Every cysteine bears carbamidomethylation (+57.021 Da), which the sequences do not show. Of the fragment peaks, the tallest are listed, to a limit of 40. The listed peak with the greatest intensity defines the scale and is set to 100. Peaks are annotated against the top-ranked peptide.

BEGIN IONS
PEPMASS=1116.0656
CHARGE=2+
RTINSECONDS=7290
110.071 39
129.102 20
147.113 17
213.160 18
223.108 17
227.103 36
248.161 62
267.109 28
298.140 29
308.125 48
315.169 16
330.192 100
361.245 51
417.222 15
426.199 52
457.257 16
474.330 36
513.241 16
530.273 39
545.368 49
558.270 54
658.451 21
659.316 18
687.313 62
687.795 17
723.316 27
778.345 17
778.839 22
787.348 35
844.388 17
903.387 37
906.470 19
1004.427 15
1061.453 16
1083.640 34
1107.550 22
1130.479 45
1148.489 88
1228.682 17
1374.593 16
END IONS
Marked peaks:
147.113  y1
248.161  y2
361.245  y3
474.330  y4
545.368  y5
658.451  y6
1083.640  y10
308.125  b3
558.270  b5
687.313  b6
903.387  b8
1004.427  b9
1061.453  b10
1148.489  b11
1374.593  b13
687.795  b13 2+
723.316  b14 2+
787.348  b15 2+
129.102  y1-H2O
1130.479  b11-H2O
778.345  b15-H2O 2+
778.839  b15-NH3 2+
223.108  a2
530.273  a5
659.316  a6
1107.550  parent-NH3 2+
227.103  int. PE
267.109  int. HE
298.140  int. PEA
426.199  int. PEAQ
110.071  H immonium
Interpretation: SYGLHETDTGSPEAQIALLTK
Estimated confidence: 0.99
Elemental formula: C97H155N25O35 | Error: +2.2 ppm | Explained intensity: 82% | Backbone bonds with an ion: 15 of 20 | Observed mass: 2230.117 Da | Order not shown by the fragments: S1-G3, L4-H5, T7-D8, P12-E13

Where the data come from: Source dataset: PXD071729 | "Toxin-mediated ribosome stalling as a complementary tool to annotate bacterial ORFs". Biological source: Mycobacterium tuberculosis H37Rv. Proteolysis was carried out with trypsin. Spectrometer: Orbitrap Eclipse.